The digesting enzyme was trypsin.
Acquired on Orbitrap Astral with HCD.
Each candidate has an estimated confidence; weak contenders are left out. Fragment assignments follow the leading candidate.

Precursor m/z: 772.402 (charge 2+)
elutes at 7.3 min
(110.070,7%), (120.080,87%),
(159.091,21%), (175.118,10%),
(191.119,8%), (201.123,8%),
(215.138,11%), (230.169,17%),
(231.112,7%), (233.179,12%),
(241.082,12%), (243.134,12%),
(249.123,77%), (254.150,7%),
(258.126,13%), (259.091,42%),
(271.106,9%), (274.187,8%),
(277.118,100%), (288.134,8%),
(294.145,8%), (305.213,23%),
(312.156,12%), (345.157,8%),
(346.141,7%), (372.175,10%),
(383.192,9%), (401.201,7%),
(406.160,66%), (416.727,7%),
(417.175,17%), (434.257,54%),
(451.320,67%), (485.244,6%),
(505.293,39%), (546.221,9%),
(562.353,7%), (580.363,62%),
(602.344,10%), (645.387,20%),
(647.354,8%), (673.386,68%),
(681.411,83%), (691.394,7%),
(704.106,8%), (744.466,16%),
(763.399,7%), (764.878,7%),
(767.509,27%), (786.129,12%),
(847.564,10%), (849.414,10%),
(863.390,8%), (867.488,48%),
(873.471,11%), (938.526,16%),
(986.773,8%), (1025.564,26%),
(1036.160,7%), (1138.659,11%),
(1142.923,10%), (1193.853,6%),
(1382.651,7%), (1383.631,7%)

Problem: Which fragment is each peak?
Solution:
mz,ion
451.32,y1 +K(+304.21)
580.36,y2 +E
681.41,y3 +T
867.49,y4 +W
938.53,y5 +A
1025.56,y6 +S
277.12,b2 +FE
406.16,b3 +E
863.39,b7
562.35,y2-H2O
249.12,a2
763.40,prec-H2O 2+
201.12,internal-LS
215.14,internal-EL-CO
241.08,internal-EE-H2O
243.13,internal-EL
258.13,internal-AW
259.09,internal-EE
288.13,internal-WT
345.16,internal-SAW
372.18,internal-EEL
401.20,internal-ELSA
417.18,internal-WTE
120.08,F immonium
159.09,W immonium
305.21,tag ion

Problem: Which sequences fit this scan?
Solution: FEELSAWTEK(+304.21)
Confidence in the match: 99%

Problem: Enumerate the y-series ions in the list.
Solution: y1, y2, y3, y4, y5 and y6.

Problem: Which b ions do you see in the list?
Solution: b2, b3 and b7.